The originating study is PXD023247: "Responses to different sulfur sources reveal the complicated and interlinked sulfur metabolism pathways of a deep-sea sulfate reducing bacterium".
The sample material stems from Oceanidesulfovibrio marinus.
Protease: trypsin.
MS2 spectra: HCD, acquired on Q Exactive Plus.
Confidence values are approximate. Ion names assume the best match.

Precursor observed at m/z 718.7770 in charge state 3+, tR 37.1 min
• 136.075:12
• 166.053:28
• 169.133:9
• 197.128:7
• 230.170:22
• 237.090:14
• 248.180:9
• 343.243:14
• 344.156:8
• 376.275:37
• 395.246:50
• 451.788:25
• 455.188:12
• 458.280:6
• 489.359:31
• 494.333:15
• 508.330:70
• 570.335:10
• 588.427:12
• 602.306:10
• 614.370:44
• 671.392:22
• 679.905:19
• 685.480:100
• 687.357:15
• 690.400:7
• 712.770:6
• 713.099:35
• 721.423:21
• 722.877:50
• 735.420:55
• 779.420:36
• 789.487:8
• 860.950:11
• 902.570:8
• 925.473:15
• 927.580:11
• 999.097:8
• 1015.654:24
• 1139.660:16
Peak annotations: y1+ = 376.28, y2+ = 489.36, y3+ = 588.43, y4+ = 685.48, y4++ = 343.24, y6+ = 927.58, y8+ = 1139.66, y8++ = 570.34, b3+ = 789.49, b3++ = 395.25, b4+ = 902.57, b4++ = 451.79, b5+ = 1015.65, b5++ = 508.33, b7++ = 614.37, b8++ = 671.39, b9++ = 735.42, prec-H2O+++ = 712.77, prec-NH3+++ = 713.10, internal-PV-CO = 169.13, internal-PV = 197.13, internal-PDNQ = 455.19, cleaved tag = 230.17
Leading candidate: (+229.16)-SK(+229.16)DLLPDNQPVLK(+229.16) (99%)
Mods: a TMT 6/10/11-plex tag on the N-terminus, a TMT 6/10/11-plex tag on K2 and a TMT 6/10/11-plex tag on K13
Elemental formula: C89[13C]12H171N20[15N]3O27
Mass error: +2.9 ppm
Bond coverage: 9 of 12
Precursor neutral mass: 2153.309 Da